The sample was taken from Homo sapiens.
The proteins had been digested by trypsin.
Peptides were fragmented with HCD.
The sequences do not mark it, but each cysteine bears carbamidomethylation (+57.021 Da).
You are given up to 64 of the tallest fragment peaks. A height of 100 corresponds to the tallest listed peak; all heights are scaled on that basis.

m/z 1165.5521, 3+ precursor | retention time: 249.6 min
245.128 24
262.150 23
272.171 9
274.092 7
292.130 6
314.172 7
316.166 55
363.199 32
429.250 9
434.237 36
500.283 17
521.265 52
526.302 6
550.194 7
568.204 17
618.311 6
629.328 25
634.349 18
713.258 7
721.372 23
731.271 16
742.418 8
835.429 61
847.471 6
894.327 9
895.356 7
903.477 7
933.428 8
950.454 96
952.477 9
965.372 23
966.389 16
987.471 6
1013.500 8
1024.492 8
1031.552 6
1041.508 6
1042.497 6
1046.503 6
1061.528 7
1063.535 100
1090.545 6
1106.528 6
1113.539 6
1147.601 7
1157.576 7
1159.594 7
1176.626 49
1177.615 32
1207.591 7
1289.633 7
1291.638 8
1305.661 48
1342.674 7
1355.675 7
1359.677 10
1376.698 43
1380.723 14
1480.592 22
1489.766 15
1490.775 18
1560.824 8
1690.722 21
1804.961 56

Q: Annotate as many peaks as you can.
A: y2 +SR at 262.150; y3 +T at 363.199; y4 +A at 434.237; y5 +S at 521.265; y6 +L at 634.349; y7 +S at 721.372; y8 +N at 835.429; y9 +D at 950.454; y10 +I at 1063.535; y11 +L at 1176.626; y12 +E at 1305.661; y13 +A at 1376.698; y14 +L at 1489.766; y15 +A at 1560.824; y17 +PF at 1804.961; b5 at 568.204; b6 +Y at 731.271; b7 +Y at 894.327; b8 +A at 965.372; b13 at 1480.592; b15 +PL at 1690.722; y2-NH3 at 245.128; y9-NH3 at 933.428; y10-NH3 at 1046.503; y11-NH3 at 1159.594; y13-NH3 at 1359.677; b5-H2O at 550.194; b6-H2O at 713.258; internal-LAE at 314.172; internal-PFA at 316.166; internal-LPFA at 429.250; internal-PFALA at 500.283; internal-PLPFA at 526.302; internal-PFALAE at 629.328; y14+i at 1490.775

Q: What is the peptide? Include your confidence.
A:
- SGMYEYYASEGQNPLPFALAELIDNSLSATSR - 0.99

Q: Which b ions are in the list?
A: b5, b6, b7, b8, b13 and b15.